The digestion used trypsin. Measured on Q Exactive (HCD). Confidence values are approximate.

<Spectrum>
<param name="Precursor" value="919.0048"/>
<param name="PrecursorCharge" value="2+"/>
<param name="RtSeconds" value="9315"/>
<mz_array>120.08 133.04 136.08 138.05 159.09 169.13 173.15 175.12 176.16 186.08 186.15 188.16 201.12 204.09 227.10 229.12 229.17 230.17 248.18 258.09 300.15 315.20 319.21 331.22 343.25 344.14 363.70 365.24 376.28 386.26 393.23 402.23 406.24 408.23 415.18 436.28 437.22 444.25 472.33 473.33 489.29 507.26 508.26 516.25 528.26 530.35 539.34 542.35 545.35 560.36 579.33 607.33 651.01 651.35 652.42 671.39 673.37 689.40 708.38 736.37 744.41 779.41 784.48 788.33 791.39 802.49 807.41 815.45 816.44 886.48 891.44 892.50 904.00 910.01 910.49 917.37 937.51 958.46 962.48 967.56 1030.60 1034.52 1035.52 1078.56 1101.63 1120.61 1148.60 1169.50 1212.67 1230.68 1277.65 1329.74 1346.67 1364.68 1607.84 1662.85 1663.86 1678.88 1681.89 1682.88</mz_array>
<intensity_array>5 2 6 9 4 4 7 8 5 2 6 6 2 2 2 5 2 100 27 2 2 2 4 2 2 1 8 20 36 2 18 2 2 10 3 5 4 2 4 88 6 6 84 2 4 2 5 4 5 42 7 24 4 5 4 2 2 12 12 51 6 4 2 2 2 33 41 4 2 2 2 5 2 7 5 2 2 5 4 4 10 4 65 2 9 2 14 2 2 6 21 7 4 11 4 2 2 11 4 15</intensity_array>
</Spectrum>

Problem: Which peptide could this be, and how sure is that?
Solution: [TMT6plex]-YDVEALDLESPK[TMT6plex]
Est. probability: 99%

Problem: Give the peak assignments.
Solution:
Y immonium: 136.08
VE-CO internal: 201.12
VE internal: 229.12
intact tag: 230.17
VEA internal: 300.15
DVE internal: 344.14
a1: 365.24
y1: 376.28
b1: 393.23
DVEA internal: 415.18
y2: 473.33
b2: 508.26
y3-H2O: 542.35
y3: 560.36
a3: 579.33
b3: 607.33
y4-H2O: 671.39
y4: 689.40
a4: 708.38
b4: 736.37
a5: 779.41
y5-H2O: 784.48
y5: 802.49
b5: 807.41
parent-H2O 2+: 910.01
parent-NH3 2+: 910.49
y7: 1030.60
b7: 1035.52
y8: 1101.63
a8: 1120.61
b8: 1148.60
y9-H2O: 1212.67
y9: 1230.68
b9: 1277.65
y10: 1329.74
b10-H2O: 1346.67
b10: 1364.68

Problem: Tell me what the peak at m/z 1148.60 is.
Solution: The peak at m/z 1148.60 belongs to b8, i.e. the first 8 residues (YDVEALDL), charge 1+.

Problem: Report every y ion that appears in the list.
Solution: y1, y2, y3, y4, y5, y7, y8, y9 and y10.

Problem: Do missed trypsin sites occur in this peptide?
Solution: The peptide contains none.

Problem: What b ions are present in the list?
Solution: b1, b2, b3, b4, b5, b7, b8, b9 and b10.